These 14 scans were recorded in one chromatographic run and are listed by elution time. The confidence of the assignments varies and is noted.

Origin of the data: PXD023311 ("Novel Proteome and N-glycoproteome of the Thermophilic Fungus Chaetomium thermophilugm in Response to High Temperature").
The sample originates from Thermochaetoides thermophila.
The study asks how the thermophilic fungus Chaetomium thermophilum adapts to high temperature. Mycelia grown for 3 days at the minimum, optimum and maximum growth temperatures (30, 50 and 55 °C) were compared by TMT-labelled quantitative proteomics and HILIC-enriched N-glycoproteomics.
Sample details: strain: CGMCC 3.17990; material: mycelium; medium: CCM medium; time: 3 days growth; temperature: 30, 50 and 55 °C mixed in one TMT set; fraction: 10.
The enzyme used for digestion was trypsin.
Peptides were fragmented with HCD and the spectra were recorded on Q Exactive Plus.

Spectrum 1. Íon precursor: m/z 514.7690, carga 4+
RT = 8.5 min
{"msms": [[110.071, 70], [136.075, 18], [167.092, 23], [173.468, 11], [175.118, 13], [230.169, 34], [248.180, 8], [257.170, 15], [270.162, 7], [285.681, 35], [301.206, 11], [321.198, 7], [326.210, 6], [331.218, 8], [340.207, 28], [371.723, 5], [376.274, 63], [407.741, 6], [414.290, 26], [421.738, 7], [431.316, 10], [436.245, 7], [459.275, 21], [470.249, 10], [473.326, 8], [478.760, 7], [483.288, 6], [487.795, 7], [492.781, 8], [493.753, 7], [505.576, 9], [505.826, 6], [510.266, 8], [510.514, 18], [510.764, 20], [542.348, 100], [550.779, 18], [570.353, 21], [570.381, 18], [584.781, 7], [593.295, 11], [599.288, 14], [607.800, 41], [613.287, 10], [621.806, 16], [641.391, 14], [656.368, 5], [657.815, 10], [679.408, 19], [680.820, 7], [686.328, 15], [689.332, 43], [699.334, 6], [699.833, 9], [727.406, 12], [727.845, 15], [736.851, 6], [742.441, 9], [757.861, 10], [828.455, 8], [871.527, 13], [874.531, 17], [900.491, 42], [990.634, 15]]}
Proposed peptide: (tmt)-AIQHYNNDETAH(cam)K(tmt) (0.90)
Elemental formula: C83[13C]8H140N24[15N]2O28
Mass error: -3.4 ppm
Bond coverage: 12 of 12
Source protein: 2-oxoglutarate dehydrogenase, mitochondrial (CTHT_0001270, G0RZ09)
Peak identities: 376.274: y(1); 570.353: y(2); 285.681: y(2)^2+; 641.391: y(3); 321.198: y(3)^2+; 742.441: y(4); 371.723: y(4)^2+; 436.245: y(5)^2+; 493.753: y(6)^2+; 550.779: y(7)^2+; 607.800: y(8)^2+; 689.332: y(9)^2+; 757.861: y(10)^2+; 505.576: y(10)^3+; 301.206: b(1); 414.290: b(2); 542.348: b(3); 679.408: b(4); 340.207: b(4)^2+; 421.738: b(5)^2+; 478.760: b(6)^2+; 593.295: b(8)^2+; 657.815: b(9)^2+; 599.288: y(8)-NH3^2+; 680.820: y(9)-NH3^2+; 470.249: b(6)-NH3^2+; 584.781: b(8)-NH3^2+; 699.334: b(10)-H2O^2+; 699.833: b(10)-NH3^2+; 510.266: precursor-H2O^4+; 510.514: precursor-NH3^4+; 110.071: imm. H; 136.075: imm. Y; 230.169: whole tag; 510.764: precursor-NH3^4+ isotope

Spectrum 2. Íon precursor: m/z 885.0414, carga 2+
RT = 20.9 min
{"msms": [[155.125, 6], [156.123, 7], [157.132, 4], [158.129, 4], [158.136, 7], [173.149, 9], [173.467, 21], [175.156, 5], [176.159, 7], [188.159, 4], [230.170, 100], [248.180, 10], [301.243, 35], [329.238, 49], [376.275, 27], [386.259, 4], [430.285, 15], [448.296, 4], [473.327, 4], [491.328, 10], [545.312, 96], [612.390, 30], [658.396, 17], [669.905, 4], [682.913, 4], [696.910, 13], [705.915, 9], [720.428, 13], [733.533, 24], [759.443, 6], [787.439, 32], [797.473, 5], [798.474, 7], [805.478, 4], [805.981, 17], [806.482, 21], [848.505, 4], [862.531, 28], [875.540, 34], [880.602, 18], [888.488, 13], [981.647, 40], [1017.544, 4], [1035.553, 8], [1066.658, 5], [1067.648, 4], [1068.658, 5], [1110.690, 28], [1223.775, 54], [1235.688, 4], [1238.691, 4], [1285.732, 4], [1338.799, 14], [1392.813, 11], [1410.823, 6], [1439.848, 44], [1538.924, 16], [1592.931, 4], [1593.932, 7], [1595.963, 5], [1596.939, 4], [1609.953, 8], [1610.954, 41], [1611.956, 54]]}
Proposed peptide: (tmt)-VTDIETFK(tmt)K(tmt) at M+1 (0.99)
Elemental formula: C73[13C]12H141N14[15N]3O22
Bond coverage: 8 of 8
Source protein: Elongation factor Tu (CTHT_0065730, G0SGB5)
Peak identities: 376.275: y(1); 733.533: y(2); 880.602: y(3); 981.647: y(4); 491.328: y(4)^2+; 1110.690: y(5); 1223.775: y(6); 612.390: y(6)^2+; 1338.799: y(7); 669.905: y(7)^2+; 1439.848: y(8); 720.428: y(8)^2+; 329.238: b(1); 430.285: b(2); 545.312: b(3); 658.396: b(4); 787.439: b(5); 888.488: b(6); 1035.553: b(7); 1392.813: b(8); 696.910: b(8)^2+; 1017.544: b(7)-H2O; 301.243: a(1); 759.443: a(5); 875.540: precursor-H2O^2+; 230.170: whole tag

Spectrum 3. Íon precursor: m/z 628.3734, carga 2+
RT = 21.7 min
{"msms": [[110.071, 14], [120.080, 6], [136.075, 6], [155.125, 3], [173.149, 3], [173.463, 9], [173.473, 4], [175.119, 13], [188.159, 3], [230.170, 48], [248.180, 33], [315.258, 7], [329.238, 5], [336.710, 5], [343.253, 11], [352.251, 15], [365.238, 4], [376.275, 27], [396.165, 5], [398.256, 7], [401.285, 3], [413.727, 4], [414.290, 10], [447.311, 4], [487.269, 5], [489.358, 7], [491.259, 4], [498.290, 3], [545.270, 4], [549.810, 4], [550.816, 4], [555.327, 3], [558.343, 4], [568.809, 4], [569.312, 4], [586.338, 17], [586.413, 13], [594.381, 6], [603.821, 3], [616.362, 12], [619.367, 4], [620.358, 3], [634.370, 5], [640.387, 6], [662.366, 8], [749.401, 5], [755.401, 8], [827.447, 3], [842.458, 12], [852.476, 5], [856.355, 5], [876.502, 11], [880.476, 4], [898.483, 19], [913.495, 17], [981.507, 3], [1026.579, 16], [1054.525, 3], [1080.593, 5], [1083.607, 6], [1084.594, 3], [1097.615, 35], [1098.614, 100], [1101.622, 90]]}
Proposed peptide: (tmt)-LAPEFAK(tmt) plus a sodium ion in place of a proton (+21.982 Da), site not determined (0.90)
Source protein: Putative mitochondrial peroxiredoxin prx1 protein (CTHT_0047710, G0SAT5)
Peak identities: 376.275: y(1); 447.311: y(2); 594.381: y(3); 842.458: y(5); 913.495: y(6); 343.253: b(1); 414.290: b(2); 662.366: b(4); 880.476: b(6); 315.258: a(1); 634.370: a(4); 852.476: a(6); 619.367: precursor-H2O^2+; 120.080: imm. F; 230.170: whole tag

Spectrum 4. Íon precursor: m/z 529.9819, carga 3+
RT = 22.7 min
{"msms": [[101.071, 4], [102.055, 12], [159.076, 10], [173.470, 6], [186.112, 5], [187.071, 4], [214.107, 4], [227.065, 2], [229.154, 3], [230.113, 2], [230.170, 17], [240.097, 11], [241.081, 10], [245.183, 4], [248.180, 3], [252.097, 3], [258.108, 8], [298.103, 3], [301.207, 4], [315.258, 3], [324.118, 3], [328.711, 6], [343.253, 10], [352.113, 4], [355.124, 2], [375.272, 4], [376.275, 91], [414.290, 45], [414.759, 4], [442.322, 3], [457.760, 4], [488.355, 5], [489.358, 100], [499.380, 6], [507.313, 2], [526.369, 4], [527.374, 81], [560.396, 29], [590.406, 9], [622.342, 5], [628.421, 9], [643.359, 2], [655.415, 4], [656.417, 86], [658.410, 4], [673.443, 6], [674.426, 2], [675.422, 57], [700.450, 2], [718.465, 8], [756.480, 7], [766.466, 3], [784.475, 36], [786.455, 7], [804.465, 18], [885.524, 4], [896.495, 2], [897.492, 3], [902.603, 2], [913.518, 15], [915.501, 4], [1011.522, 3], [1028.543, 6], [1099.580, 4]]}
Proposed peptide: (tmt)-LALEQEN(deam)ALK(tmt) (0.99)
Elemental formula: C65[13C]8H124N14[15N]2O22
Mass error: -2.9 ppm
Bond coverage: 9 of 9
Source protein: Hyaluronan/mRNA-binding protein domain-containing protein (CTHT_0022330, G0S428)
Peak identities: 376.275: y(1); 489.358: y(2); 245.183: y(2)^2+; 560.396: y(3); 675.422: y(4); 804.465: y(5); 343.253: b(1); 414.290: b(2); 527.374: b(3); 656.417: b(4); 784.475: b(5); 913.518: b(6); 1028.543: b(7); 1099.580: b(8); 786.455: y(5)-H2O; 915.501: y(6)-NH3; 457.760: y(6)-H2O^2+; 766.466: b(5)-H2O; 896.495: b(6)-NH3; 1011.522: b(7)-NH3; 315.258: a(1); 499.380: a(3); 628.421: a(4); 756.480: a(5); 885.524: a(6); 159.076: int. N(deam)A-CO; 187.071: int. N(deam)A; 230.113: int. EQ-CO; 240.097: int. EQ-H2O; 258.108: int. EQ; 101.071: imm. Q; 102.055: imm. E; 230.170: whole tag

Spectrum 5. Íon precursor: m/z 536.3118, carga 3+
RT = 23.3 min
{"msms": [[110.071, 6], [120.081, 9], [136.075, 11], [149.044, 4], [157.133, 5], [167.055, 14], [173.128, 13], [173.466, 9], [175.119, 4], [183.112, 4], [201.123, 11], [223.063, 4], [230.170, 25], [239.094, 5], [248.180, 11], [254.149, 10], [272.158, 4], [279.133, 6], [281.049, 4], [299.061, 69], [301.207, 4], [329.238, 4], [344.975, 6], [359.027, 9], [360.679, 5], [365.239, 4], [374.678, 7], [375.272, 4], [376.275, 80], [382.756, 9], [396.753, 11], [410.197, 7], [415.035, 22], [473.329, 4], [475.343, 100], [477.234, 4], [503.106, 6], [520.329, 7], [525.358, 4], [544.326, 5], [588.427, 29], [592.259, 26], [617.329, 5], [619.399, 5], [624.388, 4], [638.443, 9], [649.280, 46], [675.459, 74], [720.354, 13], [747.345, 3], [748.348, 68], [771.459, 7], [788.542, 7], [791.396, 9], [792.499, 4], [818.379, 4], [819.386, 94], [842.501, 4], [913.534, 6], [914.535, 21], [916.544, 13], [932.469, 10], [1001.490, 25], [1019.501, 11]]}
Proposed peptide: (tmt)-SC(cam)N(deam)GVAISLVK(tmt) (0.99)
Elemental formula: C64[13C]8H125N15[15N]2O21S
Mass error: -1.9 ppm
Bond coverage: 9 of 10
Source protein: Nucleoporin NUP37 (NUP37, G0S2X1)
Peak identities: 376.275: y(1); 475.343: y(2); 588.427: y(3); 675.459: y(4); 788.542: y(5); 477.234: b(2); 592.259: b(3); 649.280: b(4); 748.348: b(5); 819.386: b(6); 932.469: b(7); 1019.501: b(8); 1001.490: b(8)-H2O; 720.354: a(5); 173.128: int. IS-CO; 183.112: int. IS-H2O; 201.123: int. IS; 254.149: int. AIS-H2O; 272.158: int. AIS; 230.170: whole tag

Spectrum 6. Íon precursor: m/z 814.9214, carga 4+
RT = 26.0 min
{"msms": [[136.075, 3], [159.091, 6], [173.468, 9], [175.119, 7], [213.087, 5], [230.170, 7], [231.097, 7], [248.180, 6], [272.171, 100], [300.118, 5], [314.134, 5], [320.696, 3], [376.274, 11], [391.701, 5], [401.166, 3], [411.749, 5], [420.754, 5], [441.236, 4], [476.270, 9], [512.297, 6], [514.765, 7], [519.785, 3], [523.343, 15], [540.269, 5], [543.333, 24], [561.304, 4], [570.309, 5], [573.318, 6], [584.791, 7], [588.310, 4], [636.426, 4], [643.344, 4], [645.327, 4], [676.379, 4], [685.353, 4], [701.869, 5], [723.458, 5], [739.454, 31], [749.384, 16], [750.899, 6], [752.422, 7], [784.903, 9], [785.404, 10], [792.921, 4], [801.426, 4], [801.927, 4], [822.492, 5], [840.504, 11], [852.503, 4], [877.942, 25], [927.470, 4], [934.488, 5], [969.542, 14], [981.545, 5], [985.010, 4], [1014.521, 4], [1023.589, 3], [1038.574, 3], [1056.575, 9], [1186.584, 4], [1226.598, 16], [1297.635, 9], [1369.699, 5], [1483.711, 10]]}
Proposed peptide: (tmt)-LAEPVTESTETIWAPDFDHAAK(tmt)DPR at M+2 (0.99)
Elemental formula: C140[13C]8H226N34[15N]2O46
Bond coverage: 14 of 24
Source protein: Nucleobase, nucleoside, nucleotide kinase-like protein (CTHT_0063070, G0SEA6)
Peak identities: 175.119: y(1); 272.171: y(2); 1023.589: y(7); 512.297: y(7)^2+; 643.344: y(9)^2+; 749.384: y(11)^2+; 784.903: y(12)^2+; 877.942: y(13)^2+; 934.488: y(14)^2+; 985.010: y(15)^2+; 543.333: b(3); 739.454: b(5); 840.504: b(6); 969.542: b(7); 1056.575: b(8); 822.492: b(6)-H2O; 1038.574: b(8)-H2O; 1369.699: b(11)-H2O; 213.087: int. PD; 231.097: int. TE; 159.091: imm. W; 230.170: whole tag; 785.404: y(12)^2+ isotope

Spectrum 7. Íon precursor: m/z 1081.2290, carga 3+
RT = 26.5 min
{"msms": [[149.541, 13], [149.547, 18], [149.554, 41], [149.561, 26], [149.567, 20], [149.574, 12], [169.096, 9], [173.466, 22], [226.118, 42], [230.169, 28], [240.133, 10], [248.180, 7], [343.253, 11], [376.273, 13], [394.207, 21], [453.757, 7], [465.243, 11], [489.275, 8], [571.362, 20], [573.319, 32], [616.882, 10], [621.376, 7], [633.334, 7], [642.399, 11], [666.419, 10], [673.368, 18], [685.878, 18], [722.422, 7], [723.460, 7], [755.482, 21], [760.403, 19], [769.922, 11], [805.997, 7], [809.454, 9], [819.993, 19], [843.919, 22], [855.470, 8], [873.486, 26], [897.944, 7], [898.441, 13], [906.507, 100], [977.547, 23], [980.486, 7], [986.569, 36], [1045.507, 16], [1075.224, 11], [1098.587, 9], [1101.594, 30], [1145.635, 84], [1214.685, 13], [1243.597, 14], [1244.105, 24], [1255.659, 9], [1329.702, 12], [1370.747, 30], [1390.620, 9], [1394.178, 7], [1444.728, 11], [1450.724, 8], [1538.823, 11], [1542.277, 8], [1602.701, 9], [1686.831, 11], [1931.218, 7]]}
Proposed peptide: (tmt)-ILDALPVSNEK(tmt)PDTEDAENPQLMSR at M+1 (0.90)
Elemental formula: C133[13C]8H232N34[15N]2O48S
Bond coverage: 9 of 24
Source protein: RNA helicase (CTHT_0054430, G0SBQ7)
Peak identities: 1045.507: y(9); 1390.620: y(12); 1602.701: y(14); 980.486: y(15)^2+; 1243.597: y(20)^2+; 343.253: b(1); 571.362: b(3); 642.399: b(4); 755.482: b(5); 819.993: b(11)^2+; 1098.587: b(16)^2+; 1255.659: b(19)^2+; 1075.224: precursor-NH3^3+; 230.169: whole tag; 1244.105: y(20)^2+ isotope

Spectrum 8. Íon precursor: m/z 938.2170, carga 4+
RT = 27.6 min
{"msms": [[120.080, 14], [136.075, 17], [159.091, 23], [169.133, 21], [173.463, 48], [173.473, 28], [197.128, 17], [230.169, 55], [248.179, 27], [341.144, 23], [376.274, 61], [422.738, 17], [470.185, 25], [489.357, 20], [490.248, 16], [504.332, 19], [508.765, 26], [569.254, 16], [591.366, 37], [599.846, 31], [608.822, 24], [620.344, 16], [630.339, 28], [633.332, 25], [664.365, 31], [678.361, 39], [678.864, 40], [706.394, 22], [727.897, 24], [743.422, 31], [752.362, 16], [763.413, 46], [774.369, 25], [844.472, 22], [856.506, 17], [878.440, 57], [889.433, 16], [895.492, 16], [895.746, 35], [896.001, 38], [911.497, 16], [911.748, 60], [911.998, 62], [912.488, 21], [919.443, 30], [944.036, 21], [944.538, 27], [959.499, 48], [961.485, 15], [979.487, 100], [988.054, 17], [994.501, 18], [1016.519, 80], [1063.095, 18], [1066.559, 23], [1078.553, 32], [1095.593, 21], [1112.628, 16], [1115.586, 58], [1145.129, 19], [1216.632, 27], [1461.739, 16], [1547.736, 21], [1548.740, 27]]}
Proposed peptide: (tmt)-QTGNLTDGVTSTGPVWSSLAPDQEVTN(deam)GDSQK(tmt) at M+1 (0.90)
Elemental formula: C153[13C]8H256N40[15N]2O60
Bond coverage: 17 of 31
Source protein: Superoxide dismutase 1 copper chaperone (CTHT_0071390, G0SFM6)
Peak identities: 376.274: y(1); 504.332: y(2); 591.366: y(3); 706.394: y(4); 763.413: y(5); 878.440: y(6); 979.487: y(7); 490.248: y(7)^2+; 1078.553: y(8); 1547.736: y(12); 774.369: y(12)^2+; 630.339: b(4); 743.422: b(5); 844.472: b(6); 959.499: b(7); 1016.519: b(8); 1115.586: b(9); 1216.632: b(10); 1461.739: b(13); 961.485: y(7)-H2O; 169.133: int. PV-CO; 197.128: int. PV; 341.144: int. PDQ; 470.185: int. PDQE; 569.254: int. PDQEV; 159.091: imm. W; 230.169: whole tag; 1548.740: y(12) isotope

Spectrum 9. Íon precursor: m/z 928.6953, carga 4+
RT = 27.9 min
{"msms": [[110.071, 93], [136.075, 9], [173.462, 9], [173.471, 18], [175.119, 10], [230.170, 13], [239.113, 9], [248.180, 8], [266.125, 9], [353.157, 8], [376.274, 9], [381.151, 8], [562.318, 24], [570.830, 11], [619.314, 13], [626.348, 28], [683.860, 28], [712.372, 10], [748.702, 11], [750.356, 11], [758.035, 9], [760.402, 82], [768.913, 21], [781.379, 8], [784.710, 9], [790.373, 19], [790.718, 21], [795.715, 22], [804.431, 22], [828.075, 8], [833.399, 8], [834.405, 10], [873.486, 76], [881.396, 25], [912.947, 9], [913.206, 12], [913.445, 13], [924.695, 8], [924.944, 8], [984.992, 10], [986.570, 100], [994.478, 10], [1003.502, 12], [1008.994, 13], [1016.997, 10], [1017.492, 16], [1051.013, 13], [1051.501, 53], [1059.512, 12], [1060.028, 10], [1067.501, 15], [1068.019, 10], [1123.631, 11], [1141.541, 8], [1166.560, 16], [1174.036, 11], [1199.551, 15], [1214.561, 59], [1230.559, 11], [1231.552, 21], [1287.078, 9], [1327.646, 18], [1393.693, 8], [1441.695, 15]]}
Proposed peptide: (tmt)-TVNTDLIHQN(deam)GLAM(ox)YDTHNIYGLMMSQQTR (0.95)
Elemental formula: C155[13C]4H252N43[15N]O52S3
Mass error: -4.7 ppm
Bond coverage: 19 of 29
Source protein: Probable alpha/beta-glucosidase agdC (CTHT_0050770, G0SD45)
Peak identities: 175.119: y(1); 619.314: y(5); 750.356: y(6); 881.396: y(7); 994.478: y(8); 1051.501: y(9); 1214.561: y(10); 1327.646: y(11); 1441.695: y(12); 760.402: b(5); 873.486: b(6); 986.570: b(7); 1123.631: b(8); 562.318: b(8)^2+; 626.348: b(9)^2+; 683.860: b(10)^2+; 712.372: b(11)^2+; 768.913: b(12)^2+; 804.431: b(13)^2+; 1016.997: b(16)^2+; 795.715: b(19)^3+; 239.113: int. TH; 266.125: int. HQ; 353.157: int. THN; 381.151: int. HQN(deam); 110.071: imm. H; 136.075: imm. Y; 230.170: whole tag; 1017.492: b(16)^2+ isotope

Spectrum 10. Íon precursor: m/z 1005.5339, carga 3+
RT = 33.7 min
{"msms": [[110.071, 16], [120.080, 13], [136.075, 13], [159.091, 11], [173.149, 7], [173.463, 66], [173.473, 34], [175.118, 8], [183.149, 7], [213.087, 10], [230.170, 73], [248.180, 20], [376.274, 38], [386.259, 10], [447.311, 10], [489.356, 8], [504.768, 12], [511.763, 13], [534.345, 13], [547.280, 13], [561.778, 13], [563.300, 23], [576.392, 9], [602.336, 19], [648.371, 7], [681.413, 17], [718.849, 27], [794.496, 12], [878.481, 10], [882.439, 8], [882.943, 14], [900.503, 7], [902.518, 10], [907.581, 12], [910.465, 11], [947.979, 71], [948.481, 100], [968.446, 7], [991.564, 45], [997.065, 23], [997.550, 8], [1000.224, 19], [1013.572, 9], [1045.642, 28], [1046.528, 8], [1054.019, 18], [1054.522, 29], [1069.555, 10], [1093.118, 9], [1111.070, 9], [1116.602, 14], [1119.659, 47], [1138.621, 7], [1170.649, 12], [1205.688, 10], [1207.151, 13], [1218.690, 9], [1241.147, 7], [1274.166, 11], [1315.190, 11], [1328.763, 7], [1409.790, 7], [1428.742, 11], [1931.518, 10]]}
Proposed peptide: (tmt)-GVTDYLLFR(cit)PMAEGDPDILFSAK(tmt) (0.45); alternatively (tmt)-GVTDYLLFRPMAEGDPDILFSAK(tmt) at M+1 (0.20); alternatively none of these (0.35)
Peak identities (best match): 376.274: y(1); 447.311: y(2); 534.345: y(3); 681.413: y(4); 794.496: y(5); 907.581: y(6); 1119.659: y(8); 1207.151: y(19)^2+; 1315.190: y(21)^2+; 386.259: b(2); 602.336: b(4); 878.481: b(6); 991.564: b(7); 1138.621: b(8); 648.371: b(9)^2+; 948.481: b(15)^2+; 1054.522: b(17)^2+; 1111.070: b(18)^2+; 1241.147: b(20)^2+; 1116.602: y(18)-H2O^2+; 882.439: b(14)-NH3^2+; 120.080: imm. F; 136.075: imm. Y; 230.170: whole tag; 882.943: b(14)-NH3^2+ isotope

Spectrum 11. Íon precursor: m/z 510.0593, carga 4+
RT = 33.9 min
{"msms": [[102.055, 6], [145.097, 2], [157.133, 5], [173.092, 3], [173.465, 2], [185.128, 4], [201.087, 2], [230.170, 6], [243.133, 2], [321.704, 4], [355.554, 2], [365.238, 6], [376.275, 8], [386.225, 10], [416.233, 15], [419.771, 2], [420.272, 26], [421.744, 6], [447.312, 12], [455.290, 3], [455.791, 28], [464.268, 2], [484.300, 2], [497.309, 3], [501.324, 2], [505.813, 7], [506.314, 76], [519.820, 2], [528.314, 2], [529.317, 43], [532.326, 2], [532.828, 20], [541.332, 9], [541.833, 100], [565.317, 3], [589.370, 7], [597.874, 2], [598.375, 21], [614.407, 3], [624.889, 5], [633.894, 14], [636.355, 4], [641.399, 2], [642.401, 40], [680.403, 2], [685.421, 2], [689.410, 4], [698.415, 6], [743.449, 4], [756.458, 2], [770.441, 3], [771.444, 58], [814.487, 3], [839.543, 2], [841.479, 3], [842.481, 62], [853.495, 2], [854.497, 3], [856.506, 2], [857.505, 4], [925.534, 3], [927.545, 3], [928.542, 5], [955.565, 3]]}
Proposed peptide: (tmt)-VAELEAAM(ox)RK(tmt)SK(tmt) at M+1 (0.99)
Elemental formula: C80[13C]12H161N20[15N]3O25S
Bond coverage: 6 of 11
Source protein: Putative GTPase-activating protein (CTHT_0014700, G0S1T0)
Peak identities: 376.275: y(1); 597.874: y(6)^2+; 854.497: y(11)^2+; 529.317: b(3); 642.401: b(4); 771.444: b(5); 842.481: b(6); 501.324: a(3); 614.407: a(4); 743.449: a(5); 814.487: a(6); 102.055: imm. E; 230.170: whole tag; 598.375: y(6)^2+ isotope

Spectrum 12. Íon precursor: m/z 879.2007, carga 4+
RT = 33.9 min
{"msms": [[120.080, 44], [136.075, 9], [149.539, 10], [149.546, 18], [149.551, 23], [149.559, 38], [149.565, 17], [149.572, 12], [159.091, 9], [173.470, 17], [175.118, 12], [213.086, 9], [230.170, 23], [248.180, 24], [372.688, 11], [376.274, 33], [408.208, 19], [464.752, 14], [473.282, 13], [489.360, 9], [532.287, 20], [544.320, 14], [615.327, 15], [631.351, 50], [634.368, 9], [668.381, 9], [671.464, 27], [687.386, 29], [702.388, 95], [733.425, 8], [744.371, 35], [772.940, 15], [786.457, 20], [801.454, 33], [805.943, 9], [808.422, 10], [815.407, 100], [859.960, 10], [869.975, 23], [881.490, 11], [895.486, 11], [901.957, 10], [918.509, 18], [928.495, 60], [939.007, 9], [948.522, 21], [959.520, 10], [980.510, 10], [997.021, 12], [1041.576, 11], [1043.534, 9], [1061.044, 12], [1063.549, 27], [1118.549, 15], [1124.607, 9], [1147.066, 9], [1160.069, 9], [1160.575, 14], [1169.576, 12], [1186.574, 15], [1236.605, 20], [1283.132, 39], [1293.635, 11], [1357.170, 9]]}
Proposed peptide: (tmt)-AAGDAEAIITFDK(tmt)DDEDTLDFVASAANIR at M+1 (0.99)
Elemental formula: C147[13C]8H244N36[15N]2O54
Bond coverage: 17 of 28
Source protein: Ubiquitin-activating enzyme-like protein (CTHT_0001750, G0RZ54)
Peak identities: 175.118: y(1); 473.282: y(4); 544.320: y(5); 631.351: y(6); 702.388: y(7); 801.454: y(8); 948.522: y(9); 1063.549: y(10); 1236.605: y(20)^2+; 615.327: b(5); 744.371: b(6); 815.407: b(7); 928.495: b(8); 1041.576: b(9); 881.490: b(13)^2+; 939.007: b(14)^2+; 1061.044: b(16)^2+; 1118.549: b(17)^2+; 1283.132: b(20)^2+; 1124.607: b(10)-H2O; 1160.069: b(18)-H2O^2+; 120.080: imm. F; 230.170: whole tag; 1160.575: b(18)-H2O^2+ isotope

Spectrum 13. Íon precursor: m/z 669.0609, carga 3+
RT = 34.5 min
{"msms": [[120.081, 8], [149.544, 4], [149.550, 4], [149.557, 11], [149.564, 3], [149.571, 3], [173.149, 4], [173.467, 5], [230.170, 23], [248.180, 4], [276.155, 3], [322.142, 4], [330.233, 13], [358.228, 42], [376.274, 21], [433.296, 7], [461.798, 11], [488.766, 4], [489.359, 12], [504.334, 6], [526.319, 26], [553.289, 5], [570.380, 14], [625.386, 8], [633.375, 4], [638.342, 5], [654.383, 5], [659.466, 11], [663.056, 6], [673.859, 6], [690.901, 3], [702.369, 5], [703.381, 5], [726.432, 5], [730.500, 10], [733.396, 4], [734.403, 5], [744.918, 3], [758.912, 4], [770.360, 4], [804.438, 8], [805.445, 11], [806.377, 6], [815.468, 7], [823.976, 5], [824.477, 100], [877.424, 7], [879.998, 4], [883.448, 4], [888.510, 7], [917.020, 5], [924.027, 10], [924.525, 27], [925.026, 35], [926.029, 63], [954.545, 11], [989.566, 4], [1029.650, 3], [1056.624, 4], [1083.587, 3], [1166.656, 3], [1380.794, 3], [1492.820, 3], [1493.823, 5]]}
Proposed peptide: unknown

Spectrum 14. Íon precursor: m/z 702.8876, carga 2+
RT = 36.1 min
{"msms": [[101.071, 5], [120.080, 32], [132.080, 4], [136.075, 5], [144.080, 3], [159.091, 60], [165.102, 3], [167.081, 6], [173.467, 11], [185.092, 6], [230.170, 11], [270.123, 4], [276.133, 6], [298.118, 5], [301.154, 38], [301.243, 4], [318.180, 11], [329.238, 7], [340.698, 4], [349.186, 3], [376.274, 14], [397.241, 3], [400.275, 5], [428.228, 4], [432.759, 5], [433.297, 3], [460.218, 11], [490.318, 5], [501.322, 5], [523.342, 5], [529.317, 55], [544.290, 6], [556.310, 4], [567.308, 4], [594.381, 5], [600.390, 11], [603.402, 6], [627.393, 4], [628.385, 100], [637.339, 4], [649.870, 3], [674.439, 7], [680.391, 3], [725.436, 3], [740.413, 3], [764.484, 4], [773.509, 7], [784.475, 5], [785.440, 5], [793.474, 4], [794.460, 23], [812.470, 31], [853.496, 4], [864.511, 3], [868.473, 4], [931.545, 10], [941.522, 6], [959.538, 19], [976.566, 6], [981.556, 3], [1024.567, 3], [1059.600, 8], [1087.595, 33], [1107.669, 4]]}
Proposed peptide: (tmt)-VAEVPSFQWL (0.99)
Elemental formula: C65[13C]4H102N13[15N]O17
Mass error: -3.2 ppm
Bond coverage: 8 of 9
Source protein: Glucanase (CTHT_0050750, G0SD43)
Peak identities: 318.180: y(2); 329.238: b(1); 400.275: b(2); 529.317: b(3); 628.385: b(4); 725.436: b(5); 812.470: b(6); 959.538: b(7); 1087.595: b(8); 428.228: y(3)-H2O; 794.460: b(6)-H2O; 941.522: b(7)-H2O; 301.243: a(1); 501.322: a(3); 600.390: a(4); 784.475: a(6); 931.545: a(7); 1059.600: a(8); 167.081: int. PS-H2O; 185.092: int. PS; 276.133: int. FQ; 460.218: int. PSFQ; 101.071: imm. Q; 120.080: imm. F; 159.091: imm. W; 230.170: whole tag